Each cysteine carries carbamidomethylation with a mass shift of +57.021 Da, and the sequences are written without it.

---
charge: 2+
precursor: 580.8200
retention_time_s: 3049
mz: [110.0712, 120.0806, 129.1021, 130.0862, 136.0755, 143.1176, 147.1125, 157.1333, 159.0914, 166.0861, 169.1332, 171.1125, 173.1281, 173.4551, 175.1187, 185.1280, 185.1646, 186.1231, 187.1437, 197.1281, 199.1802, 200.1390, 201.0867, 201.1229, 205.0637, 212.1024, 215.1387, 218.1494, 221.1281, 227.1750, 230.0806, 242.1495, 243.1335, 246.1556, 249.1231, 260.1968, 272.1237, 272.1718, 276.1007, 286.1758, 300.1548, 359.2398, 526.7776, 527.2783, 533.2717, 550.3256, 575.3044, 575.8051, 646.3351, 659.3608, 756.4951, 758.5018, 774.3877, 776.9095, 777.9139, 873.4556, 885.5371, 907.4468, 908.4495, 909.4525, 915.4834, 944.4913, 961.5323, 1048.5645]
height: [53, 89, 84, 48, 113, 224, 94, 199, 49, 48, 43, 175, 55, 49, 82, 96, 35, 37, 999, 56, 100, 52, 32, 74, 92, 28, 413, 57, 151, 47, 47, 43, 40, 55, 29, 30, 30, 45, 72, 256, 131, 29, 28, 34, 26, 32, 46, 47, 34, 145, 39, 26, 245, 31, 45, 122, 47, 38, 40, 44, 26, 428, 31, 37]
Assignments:
m/z 129.1021: y1-H2O
m/z 130.0862: y1-NH3
m/z 147.1125: y1
m/z 205.0637: b2
m/z 212.1024: b3-CH4SO
m/z 260.1968: y2
m/z 276.1007: b3
m/z 756.4951: y7
m/z 885.5371: y8
Putative IDs:
1. M(ox)GAEAIQALLK: strong
PTMs: oxidation on M1; Elemental formula: C50H89N13O16S; Monoisotopic mass: 1159.6271 Da; Precursor error: -1.4 ppm; Cleavages seen: 5 of 10; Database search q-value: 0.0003; Protein match: DNA-directed RNA polymerase subunit beta' (rpoC, P0A8T8); Position in protein: 180-190; Neutral mass: 1159.625 Da; Residues the ladder does not order: M1-G2, A5-L9

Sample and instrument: Material from Escherichia coli was analysed. Conditions of this sample: material: cells; medium: M9 minimal medium with glucose; extract: TCA-acetone protein extract, FASP tryptic digest; treatment: 13C-glucose labelling; dose: 5% 13C atom abundance. The digesting enzyme was trypsin. MS2 spectra: HCD, acquired on Orbitrap Fusion.